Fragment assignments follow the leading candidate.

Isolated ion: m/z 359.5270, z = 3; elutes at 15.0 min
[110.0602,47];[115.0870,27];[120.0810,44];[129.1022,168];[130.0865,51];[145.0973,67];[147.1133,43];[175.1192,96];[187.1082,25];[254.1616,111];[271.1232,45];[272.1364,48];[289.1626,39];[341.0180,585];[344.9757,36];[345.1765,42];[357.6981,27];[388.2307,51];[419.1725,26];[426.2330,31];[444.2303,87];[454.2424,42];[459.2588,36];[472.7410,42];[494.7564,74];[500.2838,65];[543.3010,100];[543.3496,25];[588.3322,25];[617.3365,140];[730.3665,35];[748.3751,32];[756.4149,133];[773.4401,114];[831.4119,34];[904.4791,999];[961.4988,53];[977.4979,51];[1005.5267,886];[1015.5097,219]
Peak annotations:
- y7, 904.4791
- y8, 1005.5267
- y5, 617.3365
- y6-NH3, 756.4149
- y6, 773.4401
- y1, 175.1192
- y7-NH3(2+), 444.2303
- y8-NH3(2+), 494.7564
- a2, 145.0973
- y3, 388.2307
- y2-NH3, 272.1364
- b6(2+), 345.1765
- y2, 289.1626
Call: ATMRTQVNR (prob. 0.99)
Modified residues: none | Theoretical neutral mass: 1075.5557 Da | Mass error: +3.3 ppm | Explained intensity: 58% | Backbone bonds with an ion: 7 of 8 | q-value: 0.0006 | From protein: Protein KRBA1 (KRBA1, A5PL33) | Position in protein: 829-837 | Taxon: Homo sapiens | Stretches of unproven order: T5-Q6

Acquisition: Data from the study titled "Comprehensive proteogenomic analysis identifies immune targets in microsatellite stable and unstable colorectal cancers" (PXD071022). Derived from Homo sapiens. Sample conditions: material: primary tumor tissue (colon); clinical group: gastrointestinal stromal tumor; extract: HLA class I peptides (W6/32 immunoprecipitation). Protease: none. Acquired on Orbitrap Ascend.